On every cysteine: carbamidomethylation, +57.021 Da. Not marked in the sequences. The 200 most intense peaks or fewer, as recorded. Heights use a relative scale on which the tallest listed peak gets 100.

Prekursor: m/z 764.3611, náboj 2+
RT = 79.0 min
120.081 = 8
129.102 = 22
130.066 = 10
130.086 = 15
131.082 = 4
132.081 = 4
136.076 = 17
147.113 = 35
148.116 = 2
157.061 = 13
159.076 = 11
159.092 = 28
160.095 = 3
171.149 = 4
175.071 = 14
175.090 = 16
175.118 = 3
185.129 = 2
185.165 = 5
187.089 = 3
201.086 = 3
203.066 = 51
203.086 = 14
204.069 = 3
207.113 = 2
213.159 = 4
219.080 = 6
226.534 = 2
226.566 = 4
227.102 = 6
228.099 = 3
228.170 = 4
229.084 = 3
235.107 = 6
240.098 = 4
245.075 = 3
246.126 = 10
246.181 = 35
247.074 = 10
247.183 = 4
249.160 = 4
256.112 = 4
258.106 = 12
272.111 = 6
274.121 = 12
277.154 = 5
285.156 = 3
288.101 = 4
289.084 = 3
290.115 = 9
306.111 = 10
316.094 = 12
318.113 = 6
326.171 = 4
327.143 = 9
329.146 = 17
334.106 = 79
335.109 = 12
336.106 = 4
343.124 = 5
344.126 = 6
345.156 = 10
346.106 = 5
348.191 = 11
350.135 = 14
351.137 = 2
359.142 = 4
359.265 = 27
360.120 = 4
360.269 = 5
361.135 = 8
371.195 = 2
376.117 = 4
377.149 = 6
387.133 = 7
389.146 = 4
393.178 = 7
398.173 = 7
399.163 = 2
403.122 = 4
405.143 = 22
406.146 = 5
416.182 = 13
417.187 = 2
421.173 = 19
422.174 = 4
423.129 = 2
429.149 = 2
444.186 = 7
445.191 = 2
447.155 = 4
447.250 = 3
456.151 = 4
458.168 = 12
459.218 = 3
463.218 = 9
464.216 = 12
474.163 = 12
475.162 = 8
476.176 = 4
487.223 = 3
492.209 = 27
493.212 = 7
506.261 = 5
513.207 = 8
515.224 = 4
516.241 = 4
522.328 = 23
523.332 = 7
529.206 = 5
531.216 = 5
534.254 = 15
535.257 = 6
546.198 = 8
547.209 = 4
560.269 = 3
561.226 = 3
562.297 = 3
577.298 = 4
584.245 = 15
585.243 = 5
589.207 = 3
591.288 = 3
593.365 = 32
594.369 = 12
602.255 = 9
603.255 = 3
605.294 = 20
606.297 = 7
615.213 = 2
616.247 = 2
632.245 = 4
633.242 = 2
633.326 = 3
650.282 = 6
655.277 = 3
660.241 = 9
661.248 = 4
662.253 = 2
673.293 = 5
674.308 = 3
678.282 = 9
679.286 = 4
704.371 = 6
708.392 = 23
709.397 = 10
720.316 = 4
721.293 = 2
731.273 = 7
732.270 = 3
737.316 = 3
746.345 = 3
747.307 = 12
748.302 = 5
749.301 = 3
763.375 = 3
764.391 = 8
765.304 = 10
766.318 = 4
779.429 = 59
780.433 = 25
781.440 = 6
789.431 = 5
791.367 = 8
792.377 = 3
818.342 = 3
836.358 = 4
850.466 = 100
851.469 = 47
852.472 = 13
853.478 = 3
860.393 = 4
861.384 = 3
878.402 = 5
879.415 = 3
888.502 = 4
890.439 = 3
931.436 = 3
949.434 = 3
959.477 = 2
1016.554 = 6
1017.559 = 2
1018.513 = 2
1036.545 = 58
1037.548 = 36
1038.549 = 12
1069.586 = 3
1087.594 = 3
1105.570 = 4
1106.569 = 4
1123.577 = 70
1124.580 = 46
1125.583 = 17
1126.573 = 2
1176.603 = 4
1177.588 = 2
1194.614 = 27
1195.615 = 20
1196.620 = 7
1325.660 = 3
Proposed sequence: SDMASWAADAYIVK
Chance of being right: 99%
Mods: none; Formula: C68H102N16O22S; Explained intensity: 69%; From protein: Response regulator with CheY-like receiver, AAA-type ATPase, and DNA-binding domains (Ferpe_1792, H9UEA2); Protein positions: 89-102; Protein's organism: Fervidobacterium pennivorans; Precursor neutral mass: 1526.708 Da; Residues whose order the peaks leave open: S1-D2
Matched peaks: y8 850.466; b3 334.106; y10 1123.577; y7 779.429; y9 1036.545; b2 203.066; y8 M+1 851.469; y10 M+1 1124.580; y9 M+1 1037.548; y1 147.113; y2 246.181; y5 593.365; immonium W 159.092; y3 359.265; y11 1194.614; y7 M+1 780.433; y4 522.328; y6 708.392; y1-H2O 129.102; b4 405.143; y11 M+1 1195.615; internal ADAY 421.173; immonium Y 136.076; y10 M+2 1125.583; internal AADA 329.146; internal MA-CO 175.090; y1-NH3 130.086; a2 175.071; internal DAY 350.135; internal MA 203.086; y8 M+2 852.472; b5-H2O 474.163; internal AAD 258.106; b3 M+1 335.109; y9 M+2 1038.549; internal SW 274.121; b3-H2O 316.094; y5 M+1 594.369; internal AYI 348.191; internal AS 159.076; y6 M+1 709.397; a3 306.111; internal ASW 345.156; internal DM 247.074; internal ASW-H2O 327.143; b6-H2O 660.241; internal DAYI 463.218; internal MAS 290.115; b5-H2O M+1 475.162; b4-H2O 387.133; y11 M+2 1196.620; internal WAAD 444.186; y4 M+1 523.332; internal DMA 318.113; a4 377.149; y7 M+2 781.440; internal AY 235.107; internal DM-CO 219.080; internal IV-CO 185.165; internal YI 277.154; b4 M+1 406.146; y3 M+1 360.269; y2-H2O 228.170; internal ADAY M+1 422.174; internal YI-CO 249.160; internal AS-CO 131.082; y10-H2O M+1 1106.569; b6-H2O M+1 661.248; y2 M+1 247.183; internal IV 213.159; y10-H2O 1105.570; y11-H2O 1176.603; b2 M+1 204.069; y10²⁺ 562.297; y12 1325.660; y8 M+3 853.478; immonium W M+1 160.095; b6-H2O M+2 662.253; internal WAAD M+1 445.191; y11-NH3 1177.588; internal AY-CO 207.113; internal DAY M+1 351.137; y1 M+1 148.116

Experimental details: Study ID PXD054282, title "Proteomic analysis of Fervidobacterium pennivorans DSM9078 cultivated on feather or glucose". Organism(s): Fervidobacterium pennivorans DSM 9078. Sample details: strain: DSM 9078; genome: CP003260. Protease for the digest: trypsin. Measured on Orbitrap Exploris 480.